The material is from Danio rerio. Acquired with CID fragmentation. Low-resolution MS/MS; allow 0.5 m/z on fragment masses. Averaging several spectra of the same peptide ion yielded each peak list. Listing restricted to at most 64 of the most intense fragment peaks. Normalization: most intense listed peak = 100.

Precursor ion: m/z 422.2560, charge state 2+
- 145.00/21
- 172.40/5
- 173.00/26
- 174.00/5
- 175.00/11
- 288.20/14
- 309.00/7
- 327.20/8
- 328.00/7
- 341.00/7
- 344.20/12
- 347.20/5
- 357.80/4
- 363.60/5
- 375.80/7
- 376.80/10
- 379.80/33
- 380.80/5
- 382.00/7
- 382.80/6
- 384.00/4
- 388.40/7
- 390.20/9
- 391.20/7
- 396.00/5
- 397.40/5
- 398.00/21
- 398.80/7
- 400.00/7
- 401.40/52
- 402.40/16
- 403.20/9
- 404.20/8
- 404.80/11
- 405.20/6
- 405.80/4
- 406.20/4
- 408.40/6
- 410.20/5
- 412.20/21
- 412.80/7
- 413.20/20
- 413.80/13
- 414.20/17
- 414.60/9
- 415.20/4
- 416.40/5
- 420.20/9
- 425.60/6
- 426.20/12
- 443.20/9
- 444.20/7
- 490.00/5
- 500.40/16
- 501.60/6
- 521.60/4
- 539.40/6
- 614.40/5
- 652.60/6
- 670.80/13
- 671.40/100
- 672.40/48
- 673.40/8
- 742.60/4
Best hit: TAGNVLLR (confidence 99%)
Molecular formula: C36H66N12O11; Calculated mass: 842.4974 Da; Share of listed intensity explained: 46%; Backbone bonds with an ion: 6 of 7
Identified fragments: 145.00 [a2], 173.00 [b2], 175.00 [y1], 288.20 [y2], 327.20 [b4-NH3], 344.20 [b4], 401.40 [y3], 402.40 [y3 iso1], 426.20 [b5-NH3], 443.20 [b5], 500.40 [y4], 614.40 [y5], 671.40 [y6], 672.40 [y6 iso1]